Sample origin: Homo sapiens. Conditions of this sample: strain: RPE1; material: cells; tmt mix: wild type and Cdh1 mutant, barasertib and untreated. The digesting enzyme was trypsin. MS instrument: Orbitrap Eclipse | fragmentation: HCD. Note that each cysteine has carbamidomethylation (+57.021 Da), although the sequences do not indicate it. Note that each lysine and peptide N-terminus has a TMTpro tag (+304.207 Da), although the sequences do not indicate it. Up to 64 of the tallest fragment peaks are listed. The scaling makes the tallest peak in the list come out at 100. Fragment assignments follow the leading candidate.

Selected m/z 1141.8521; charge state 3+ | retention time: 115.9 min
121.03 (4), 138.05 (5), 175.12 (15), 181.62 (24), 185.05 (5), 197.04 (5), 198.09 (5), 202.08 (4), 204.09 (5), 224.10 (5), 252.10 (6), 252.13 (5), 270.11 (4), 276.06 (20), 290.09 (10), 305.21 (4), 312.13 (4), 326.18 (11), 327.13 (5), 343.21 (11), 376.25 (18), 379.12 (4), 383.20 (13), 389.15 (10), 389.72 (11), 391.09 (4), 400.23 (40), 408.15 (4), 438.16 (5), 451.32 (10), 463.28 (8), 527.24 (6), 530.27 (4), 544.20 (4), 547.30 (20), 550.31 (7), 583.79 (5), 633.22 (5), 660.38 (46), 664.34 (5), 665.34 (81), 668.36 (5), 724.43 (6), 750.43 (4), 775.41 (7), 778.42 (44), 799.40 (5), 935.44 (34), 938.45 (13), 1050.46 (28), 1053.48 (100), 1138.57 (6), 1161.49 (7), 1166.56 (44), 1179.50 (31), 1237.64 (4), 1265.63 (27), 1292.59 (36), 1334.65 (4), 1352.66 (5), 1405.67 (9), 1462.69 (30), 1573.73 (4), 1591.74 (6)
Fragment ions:
175.12  y1
343.21  y3
400.23  y4
547.30  y5
660.38  y6
775.41  y7
935.44  y8
1050.46  y9
1179.50  y10
1292.59  y11
1405.67  y12
1462.69  y13
1591.74  y14
376.25  b1
463.28  b2
550.31  b3
665.34  b4
778.42  b5
938.45  b6
1053.48  b7
1166.56  b8
1265.63  b9
1352.66  b10
326.18  y3-17
383.20  y4-17
530.27  y5-17
1161.49  y10-18
1573.73  y14-18
1334.65  b10-18
750.43  a5
1138.57  a8
1237.64  a9
202.08  internal SN
276.06  internal CD
389.15  internal DLC
391.09  internal DCD
305.21  tag ion
Peptide: ASSDLCDLVSNQS(ph)AEGLLEDCDLFGPAR - 90%; or ASSDLCDLVS(ph)NQSAEGLLEDCDLFGPAR - 10%
The doubt is over which residue is modified.
Modifications: phosphorylation on S13 | Elemental formula: C133[13C]7H225N36[15N]2O55PS2 | Theoretical neutral mass: 3422.5332 Da | Share of listed intensity explained: 82% | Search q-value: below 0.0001 | Source protein: Zinc finger MYM-type protein 3 (ZMYM3, Q14202) | Location: 948-975 | Protein's organism: Homo sapiens | Neutral mass: 3422.534 Da | Order not fixed by the main ion series: N11-A14, P26-A27